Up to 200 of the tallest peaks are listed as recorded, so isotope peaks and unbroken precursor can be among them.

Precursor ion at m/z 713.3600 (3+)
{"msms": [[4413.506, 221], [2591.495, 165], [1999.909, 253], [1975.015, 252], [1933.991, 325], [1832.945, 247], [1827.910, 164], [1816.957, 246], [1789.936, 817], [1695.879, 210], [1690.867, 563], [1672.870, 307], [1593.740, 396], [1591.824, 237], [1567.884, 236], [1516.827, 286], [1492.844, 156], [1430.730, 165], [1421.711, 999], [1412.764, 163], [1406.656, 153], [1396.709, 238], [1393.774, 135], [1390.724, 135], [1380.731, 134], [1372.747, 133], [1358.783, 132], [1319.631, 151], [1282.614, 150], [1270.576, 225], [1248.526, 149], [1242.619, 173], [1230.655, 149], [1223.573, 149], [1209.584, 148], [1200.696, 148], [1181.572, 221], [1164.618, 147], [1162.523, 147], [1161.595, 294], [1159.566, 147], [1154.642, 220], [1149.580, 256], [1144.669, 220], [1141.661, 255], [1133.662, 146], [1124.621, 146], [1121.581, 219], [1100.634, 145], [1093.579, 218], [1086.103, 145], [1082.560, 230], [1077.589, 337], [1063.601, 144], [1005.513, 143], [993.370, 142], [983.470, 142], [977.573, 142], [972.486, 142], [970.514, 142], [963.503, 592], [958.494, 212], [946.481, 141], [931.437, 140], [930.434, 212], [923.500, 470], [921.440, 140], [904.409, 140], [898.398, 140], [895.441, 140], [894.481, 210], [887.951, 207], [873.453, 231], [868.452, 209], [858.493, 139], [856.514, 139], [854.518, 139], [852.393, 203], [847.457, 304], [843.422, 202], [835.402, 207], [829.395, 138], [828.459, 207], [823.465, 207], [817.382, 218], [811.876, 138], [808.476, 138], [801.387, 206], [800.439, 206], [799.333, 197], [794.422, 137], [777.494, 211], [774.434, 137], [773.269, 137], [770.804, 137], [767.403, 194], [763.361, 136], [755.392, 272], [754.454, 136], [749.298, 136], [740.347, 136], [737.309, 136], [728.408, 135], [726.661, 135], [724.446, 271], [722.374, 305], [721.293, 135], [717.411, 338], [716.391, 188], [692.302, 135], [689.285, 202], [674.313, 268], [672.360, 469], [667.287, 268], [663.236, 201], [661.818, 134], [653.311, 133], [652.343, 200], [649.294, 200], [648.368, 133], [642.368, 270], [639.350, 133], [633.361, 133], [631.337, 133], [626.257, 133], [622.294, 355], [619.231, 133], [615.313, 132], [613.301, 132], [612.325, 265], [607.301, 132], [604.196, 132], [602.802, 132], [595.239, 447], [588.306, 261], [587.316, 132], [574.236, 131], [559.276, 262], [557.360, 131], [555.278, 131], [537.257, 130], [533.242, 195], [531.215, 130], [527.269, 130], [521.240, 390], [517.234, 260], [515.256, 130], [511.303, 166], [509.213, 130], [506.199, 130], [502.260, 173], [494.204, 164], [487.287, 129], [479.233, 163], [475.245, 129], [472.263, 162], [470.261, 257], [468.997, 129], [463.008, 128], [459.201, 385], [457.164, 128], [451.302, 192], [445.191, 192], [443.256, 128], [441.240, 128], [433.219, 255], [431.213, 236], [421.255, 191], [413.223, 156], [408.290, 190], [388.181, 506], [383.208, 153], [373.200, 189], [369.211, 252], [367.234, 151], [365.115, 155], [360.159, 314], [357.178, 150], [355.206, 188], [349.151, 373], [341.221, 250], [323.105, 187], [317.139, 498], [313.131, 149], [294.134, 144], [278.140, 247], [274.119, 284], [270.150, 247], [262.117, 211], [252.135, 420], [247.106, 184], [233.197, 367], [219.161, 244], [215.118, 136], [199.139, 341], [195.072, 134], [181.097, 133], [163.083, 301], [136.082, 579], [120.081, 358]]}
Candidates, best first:
#1 YPPTYNVKDMLVPTAVWSG, 90%
Modifications: none
Precursor error: +1.3 ppm
Share of listed intensity explained: 13%
Observed mass: 2137.058 Da
Order not fixed by the main ion series: P2-Y5, N6-V7, D9-M10, L11-V12, P13-A15, W17-G19
Marked peaks: {"349.151": "y3+", "652.343": "y12++", "1975.015": "y18+", "622.294": "b5+", "835.402": "b7+", "963.503": "b8+", "1209.584": "b10+", "1421.711": "b12+", "1690.867": "b15+", "1789.936": "b16+", "817.382": "b7-H2O+", "946.481": "b8-NH3+", "653.311": "b11-NH3++", "1672.870": "b15-H2O+", "1181.572": "a10+"}

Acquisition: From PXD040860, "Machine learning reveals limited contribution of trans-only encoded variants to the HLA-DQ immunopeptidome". Sample from Homo sapiens. Experimental condition: run type: fraction series; strain: IHW09052; material: HLA-homozygous B lymphoblastoid cells; medium: RPMI with 15% fetal bovine serum and sodium pyruvate; extract: HLA-DQ-bound peptides (SPVL3 antibody affinity eluate); fraction: RP-HPLC fraction 26. No protease was used to prepare these peptides. Which instrument? TripleTOF 5600.